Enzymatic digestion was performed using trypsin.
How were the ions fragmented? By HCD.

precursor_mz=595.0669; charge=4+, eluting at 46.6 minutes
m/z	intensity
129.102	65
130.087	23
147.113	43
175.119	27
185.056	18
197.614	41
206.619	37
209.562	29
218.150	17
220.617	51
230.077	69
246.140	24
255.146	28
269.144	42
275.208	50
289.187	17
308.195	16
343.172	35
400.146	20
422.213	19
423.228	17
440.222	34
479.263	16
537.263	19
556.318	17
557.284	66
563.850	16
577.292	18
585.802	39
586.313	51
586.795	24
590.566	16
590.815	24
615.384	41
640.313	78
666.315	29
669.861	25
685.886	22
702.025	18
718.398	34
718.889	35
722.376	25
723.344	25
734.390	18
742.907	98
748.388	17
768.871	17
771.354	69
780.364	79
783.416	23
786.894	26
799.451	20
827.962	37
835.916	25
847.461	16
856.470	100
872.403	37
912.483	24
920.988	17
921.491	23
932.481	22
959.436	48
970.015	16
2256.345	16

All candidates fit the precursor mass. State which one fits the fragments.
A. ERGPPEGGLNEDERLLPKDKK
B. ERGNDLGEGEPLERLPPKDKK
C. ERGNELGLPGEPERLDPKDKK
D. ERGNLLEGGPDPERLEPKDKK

Answer: A
A count of matched b and y ions gives 18 for A, 5 for B, 5 for C and 6 for D.

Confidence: near certain
Fragment ions: 129.102: y1-H2O; 130.087: y1-NH3; 147.113: y1; 220.617: b4 2+; 269.144: b5 2+; 275.208: y2; 308.195: y5 2+; 343.172: b3; 422.213: b4-H2O; 440.222: b4; 563.850: y9 2+; 590.566: prec-H2O 4+; 590.815: prec-NH3 4+; 615.384: y5; 666.315: b6; 685.886: y11 2+; 723.344: b7; 734.390: y12-NH3 2+; 742.907: y12 2+; 780.364: b8; 799.451: y13 2+; 827.962: y14 2+; 847.461: y15-H2O 2+; 856.470: y15 2+; 912.483: y16-NH3 2+; 920.988: y16 2+; 921.491: y16 2+ iso1